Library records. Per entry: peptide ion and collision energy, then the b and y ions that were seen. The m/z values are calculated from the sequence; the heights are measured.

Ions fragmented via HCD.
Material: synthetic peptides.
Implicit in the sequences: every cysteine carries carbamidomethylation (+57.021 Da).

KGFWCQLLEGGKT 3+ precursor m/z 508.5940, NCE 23
productMz = 1276.614; I = 1; ion = b11
productMz = 1033.529; I = 9; ion = b8
productMz = 920.445; I = 57; ion = b7
productMz = 845.473; I = 3; ion = y8
productMz = 807.361; I = 57; ion = b6
productMz = 717.414; I = 15; ion = y7
productMz = 698.340; I = 1; ion = y12^2
productMz = 679.302; I = 11; ion = b5
productMz = 604.330; I = 71; ion = y6
productMz = 596.295; I = 2; ion = y10^2
productMz = 581.789; I = 4; ion = b9^2
productMz = 519.271; I = 9; ion = b4
productMz = 517.268; I = 9; ion = b8^2
productMz = 503.255; I = 8; ion = y9^2
productMz = 491.246; I = 100; ion = y5
productMz = 460.726; I = 34; ion = b7^2
productMz = 423.240; I = 1; ion = y8^2
productMz = 404.184; I = 31; ion = b6^2
productMz = 362.203; I = 46; ion = y4
productMz = 340.155; I = 7; ion = b5^2
productMz = 333.192; I = 2; ion = b3
productMz = 305.182; I = 3; ion = y3
productMz = 302.669; I = 20; ion = y6^2
productMz = 248.160; I = 2; ion = y2
productMz = 246.127; I = 3; ion = y5^2
productMz = 186.124; I = 6; ion = b2
productMz = 120.066; I = 8; ion = y1

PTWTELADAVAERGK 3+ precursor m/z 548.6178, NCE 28
productMz = 1259.659; I = 3; ion = y12
productMz = 1158.611; I = 3; ion = y11
productMz = 1084.531; I = 1; ion = b10
productMz = 1029.569; I = 3; ion = y10
productMz = 985.463; I = 11; ion = b9
productMz = 916.485; I = 11; ion = y9
productMz = 914.425; I = 21; ion = b8
productMz = 845.448; I = 20; ion = y8
productMz = 799.398; I = 5; ion = b7
productMz = 773.897; I = 63; ion = y14^2
productMz = 749.370; I = 1; ion = b14^2
productMz = 730.421; I = 18; ion = y7
productMz = 728.361; I = 19; ion = b6
productMz = 723.373; I = 100; ion = y13^2
productMz = 659.383; I = 32; ion = y6
productMz = 630.333; I = 47; ion = y12^2
productMz = 615.277; I = 23; ion = b5
productMz = 579.809; I = 15; ion = y11^2
productMz = 560.315; I = 91; ion = y5
productMz = 515.288; I = 10; ion = y10^2
productMz = 489.278; I = 18; ion = y4
productMz = 486.235; I = 5; ion = b4
productMz = 458.746; I = 11; ion = y9^2
productMz = 423.227; I = 14; ion = y8^2
productMz = 385.187; I = 5; ion = b3
productMz = 365.714; I = 21; ion = y7^2
productMz = 360.235; I = 7; ion = y3
productMz = 330.195; I = 17; ion = y6^2
productMz = 280.661; I = 9; ion = y5^2
productMz = 204.134; I = 3; ion = y2
productMz = 199.108; I = 35; ion = b2
productMz = 180.621; I = 2; ion = y3^2
productMz = 147.113; I = 5; ion = y1

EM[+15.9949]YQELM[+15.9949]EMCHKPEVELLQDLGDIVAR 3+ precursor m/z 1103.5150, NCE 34
productMz = 1666.901; I = 100; ion = y15
productMz = 1440.806; I = 13; ion = y13
productMz = 1341.737; I = 24; ion = y12
productMz = 1212.695; I = 38; ion = y11
productMz = 1176.588; I = 17; ion = y20^2
productMz = 1099.611; I = 58; ion = y10
productMz = 986.527; I = 61; ion = y9
productMz = 858.468; I = 50; ion = y8
productMz = 743.441; I = 99; ion = y7
productMz = 630.357; I = 47; ion = y6
productMz = 573.336; I = 20; ion = y5
productMz = 458.309; I = 92; ion = y4
productMz = 345.224; I = 18; ion = y3
productMz = 277.085; I = 57; ion = b2
productMz = 246.156; I = 21; ion = y2
productMz = 175.119; I = 61; ion = y1

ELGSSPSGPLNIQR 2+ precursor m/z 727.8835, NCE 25
productMz = 1280.648; I = 1; ion = b13
productMz = 1212.633; I = 13; ion = y12
productMz = 1155.612; I = 5; ion = y11
productMz = 1152.589; I = 1; ion = b12
productMz = 1068.580; I = 18; ion = y10
productMz = 1039.505; I = 1; ion = b11
productMz = 981.548; I = 100; ion = y9
productMz = 925.463; I = 1; ion = b10
productMz = 884.495; I = 10; ion = y8
productMz = 797.463; I = 21; ion = y7
productMz = 740.441; I = 18; ion = y6
productMz = 715.326; I = 3; ion = b8
productMz = 663.362; I = 4; ion = y13^2
productMz = 658.304; I = 3; ion = b7
productMz = 643.389; I = 1; ion = y5
productMz = 606.820; I = 16; ion = y12^2
productMz = 578.309; I = 2; ion = y11^2
productMz = 571.272; I = 1; ion = b6
productMz = 534.793; I = 28; ion = y10^2
productMz = 530.305; I = 12; ion = y4
productMz = 491.277; I = 70; ion = y9^2
productMz = 474.219; I = 16; ion = b5
productMz = 442.751; I = 1; ion = y8^2
productMz = 416.262; I = 11; ion = y3
productMz = 399.235; I = 1; ion = y7^2
productMz = 387.187; I = 7; ion = b4
productMz = 303.178; I = 15; ion = y2
productMz = 300.155; I = 7; ion = b3
productMz = 243.134; I = 12; ion = b2
productMz = 175.119; I = 11; ion = y1

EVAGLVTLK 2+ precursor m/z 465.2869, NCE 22
productMz = 800.524; I = 1; ion = y8
productMz = 701.456; I = 79; ion = y7
productMz = 670.377; I = 1; ion = b7
productMz = 630.419; I = 57; ion = y6
productMz = 573.397; I = 18; ion = y5
productMz = 569.329; I = 1; ion = b6
productMz = 470.261; I = 1; ion = b5
productMz = 460.313; I = 81; ion = y4
productMz = 400.766; I = 4; ion = y8^2
productMz = 361.245; I = 42; ion = y3
productMz = 357.177; I = 1; ion = b4
productMz = 351.231; I = 100; ion = y7^2
productMz = 315.713; I = 3; ion = y6^2
productMz = 300.155; I = 3; ion = b3
productMz = 287.202; I = 5; ion = y5^2
productMz = 260.197; I = 8; ion = y2
productMz = 229.118; I = 32; ion = b2
productMz = 147.113; I = 12; ion = y1

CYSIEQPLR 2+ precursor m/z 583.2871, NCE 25
productMz = 1005.536; I = 7; ion = y8
productMz = 842.473; I = 100; ion = y7
productMz = 781.319; I = 1; ion = b6
productMz = 755.441; I = 21; ion = y6
productMz = 653.260; I = 4; ion = b5
productMz = 642.357; I = 38; ion = y5
productMz = 524.217; I = 2; ion = b4
productMz = 513.314; I = 16; ion = y4
productMz = 503.272; I = 1; ion = y8^2
productMz = 411.133; I = 18; ion = b3
productMz = 385.256; I = 22; ion = y3
productMz = 324.101; I = 28; ion = b2
productMz = 288.203; I = 1; ion = y2
productMz = 175.119; I = 4; ion = y1

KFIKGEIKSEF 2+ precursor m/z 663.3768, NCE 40
productMz = 1050.583; I = 5; ion = y9
productMz = 944.593; I = 4; ion = b8
productMz = 937.499; I = 15; ion = y8
productMz = 816.498; I = 16; ion = b7
productMz = 809.404; I = 10; ion = y7
productMz = 752.383; I = 2; ion = y6
productMz = 703.414; I = 15; ion = b6
productMz = 623.340; I = 10; ion = y5
productMz = 580.837; I = 2; ion = b10^2
productMz = 574.371; I = 4; ion = b5
productMz = 525.795; I = 2; ion = y9^2
productMz = 517.350; I = 12; ion = b4
productMz = 510.256; I = 42; ion = y4
productMz = 472.800; I = 3; ion = b8^2
productMz = 469.253; I = 6; ion = y8^2
productMz = 389.255; I = 47; ion = b3
productMz = 382.161; I = 4; ion = y3
productMz = 312.174; I = 1; ion = y5^2
productMz = 295.129; I = 3; ion = y2
productMz = 276.171; I = 44; ion = b2
productMz = 166.086; I = 100; ion = y1

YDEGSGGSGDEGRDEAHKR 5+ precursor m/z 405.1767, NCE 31
productMz = 755.379; I = 5; ion = y6
productMz = 707.327; I = 10; ion = y13^2
productMz = 678.816; I = 19; ion = y12^2
productMz = 640.353; I = 9; ion = y5
productMz = 635.300; I = 98; ion = y11^2
productMz = 609.215; I = 5; ion = b6
productMz = 606.789; I = 51; ion = y10^2
productMz = 549.276; I = 100; ion = y9^2
productMz = 511.310; I = 14; ion = y4
productMz = 484.755; I = 72; ion = y8^2
productMz = 471.887; I = 9; ion = y13^3
productMz = 465.162; I = 10; ion = b4
productMz = 452.880; I = 24; ion = y12^3
productMz = 440.273; I = 25; ion = y3
productMz = 423.869; I = 52; ion = y11^3
productMz = 408.140; I = 8; ion = b3
productMz = 404.862; I = 29; ion = y10^3
productMz = 378.193; I = 5; ion = y6^2
productMz = 366.520; I = 31; ion = y9^3
productMz = 323.506; I = 19; ion = y8^3
productMz = 320.680; I = 10; ion = y5^2
productMz = 303.214; I = 34; ion = y2
productMz = 279.098; I = 39; ion = b2
productMz = 256.159; I = 24; ion = y4^2
productMz = 220.640; I = 31; ion = y3^2
productMz = 175.119; I = 64; ion = y1

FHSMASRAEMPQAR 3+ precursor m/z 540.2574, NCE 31
productMz = 1017.457; I = 1; ion = b9
productMz = 802.388; I = 2; ion = y7
productMz = 736.348; I = 4; ion = y13^2
productMz = 731.350; I = 1; ion = y6
productMz = 722.827; I = 1; ion = b13^2
productMz = 667.819; I = 100; ion = y12^2
productMz = 624.303; I = 15; ion = y11^2
productMz = 602.308; I = 3; ion = y5
productMz = 574.752; I = 1; ion = b10^2
productMz = 558.783; I = 4; ion = y10^2
productMz = 523.264; I = 3; ion = y9^2
productMz = 509.232; I = 1; ion = b9^2
productMz = 479.748; I = 1; ion = y8^2
productMz = 471.267; I = 4; ion = y4
productMz = 444.711; I = 1; ion = b8^2
productMz = 409.192; I = 1; ion = b7^2
productMz = 372.167; I = 2; ion = b3
productMz = 285.135; I = 32; ion = b2
productMz = 252.107; I = 1; ion = b4^2
productMz = 246.156; I = 1; ion = y2
productMz = 236.137; I = 1; ion = y4^2
productMz = 175.119; I = 5; ion = y1